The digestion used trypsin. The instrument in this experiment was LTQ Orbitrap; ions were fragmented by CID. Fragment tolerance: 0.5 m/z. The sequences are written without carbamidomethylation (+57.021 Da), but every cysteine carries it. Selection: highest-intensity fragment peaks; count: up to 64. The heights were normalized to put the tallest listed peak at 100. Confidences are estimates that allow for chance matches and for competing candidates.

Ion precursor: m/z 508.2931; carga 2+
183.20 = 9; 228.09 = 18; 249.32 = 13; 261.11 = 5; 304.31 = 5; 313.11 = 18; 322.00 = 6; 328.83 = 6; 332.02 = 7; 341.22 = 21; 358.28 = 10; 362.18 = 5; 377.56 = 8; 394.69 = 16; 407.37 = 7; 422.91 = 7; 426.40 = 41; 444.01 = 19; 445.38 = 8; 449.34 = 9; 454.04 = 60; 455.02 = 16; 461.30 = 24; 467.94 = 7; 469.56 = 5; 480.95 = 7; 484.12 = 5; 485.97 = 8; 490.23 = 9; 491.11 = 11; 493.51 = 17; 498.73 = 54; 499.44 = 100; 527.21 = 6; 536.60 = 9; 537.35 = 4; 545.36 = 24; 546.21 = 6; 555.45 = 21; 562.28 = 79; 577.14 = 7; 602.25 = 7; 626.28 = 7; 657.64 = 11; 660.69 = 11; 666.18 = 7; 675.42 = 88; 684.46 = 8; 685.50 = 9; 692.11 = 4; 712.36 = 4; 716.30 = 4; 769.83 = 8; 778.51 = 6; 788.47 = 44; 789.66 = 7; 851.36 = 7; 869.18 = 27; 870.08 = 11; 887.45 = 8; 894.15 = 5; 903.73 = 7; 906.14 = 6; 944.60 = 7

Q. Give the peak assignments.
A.
- b3, 228.09
- y2, 261.11
- b4, 341.22
- y7^2+, 394.69
- y4, 461.30
- precursor-H2O^2+, 499.44
- b6, 555.45
- y5, 562.28
- y6, 675.42
- b7, 684.46
- y7, 788.47
- y7 M+1, 789.66
- y8, 887.45
- y9, 944.60

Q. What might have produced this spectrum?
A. {"AGVLLTEANK": 0.99}

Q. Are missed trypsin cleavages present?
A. Zero missed sites.

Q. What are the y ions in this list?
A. y2, y4, y5, y6, y7, y8 and y9.